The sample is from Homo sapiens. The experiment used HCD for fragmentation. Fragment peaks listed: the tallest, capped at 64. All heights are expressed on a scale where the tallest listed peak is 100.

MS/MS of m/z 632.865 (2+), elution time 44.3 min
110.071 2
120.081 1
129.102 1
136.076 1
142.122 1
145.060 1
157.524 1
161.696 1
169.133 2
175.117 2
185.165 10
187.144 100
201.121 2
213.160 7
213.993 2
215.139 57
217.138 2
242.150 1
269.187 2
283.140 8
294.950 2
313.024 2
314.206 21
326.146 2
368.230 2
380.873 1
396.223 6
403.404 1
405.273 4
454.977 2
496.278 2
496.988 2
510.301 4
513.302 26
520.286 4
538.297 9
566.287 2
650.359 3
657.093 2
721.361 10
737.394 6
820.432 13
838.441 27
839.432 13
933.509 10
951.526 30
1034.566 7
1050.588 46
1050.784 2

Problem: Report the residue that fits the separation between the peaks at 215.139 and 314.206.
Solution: The peaks are 99.067 apart, matching valine (V) with residue mass 99.068.

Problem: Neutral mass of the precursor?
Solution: Multiplying (m/z − 1.00728) by 2 gives a neutral mass of 1263.715 Da.

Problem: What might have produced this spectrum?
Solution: TIVITSHPGQIV (0.99)

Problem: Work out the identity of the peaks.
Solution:
110.071,immonium H
187.144,a2
213.160,y2-H2O
215.139,b2
242.150,QI internal
283.140,PGQ internal
314.206,b3
326.146,TSH internal
396.223,PGQI internal
496.278,y5-NH3
513.302,y5
650.359,y6
737.394,y7
820.432,y8-H2O
838.441,y8
933.509,y9-H2O
951.526,y9
1034.566,b10
1050.588,y10

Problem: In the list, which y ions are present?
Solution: y5, y6, y7, y8, y9 and y10.

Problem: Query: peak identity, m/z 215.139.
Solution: Ion: b2. m/z: 215.139. Corresponds to the first 2 residues (TI), charge 1+.

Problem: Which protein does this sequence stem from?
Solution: DnaJ homolog subfamily A member 1 (DNAJA1, P31689), residues 284 to 295.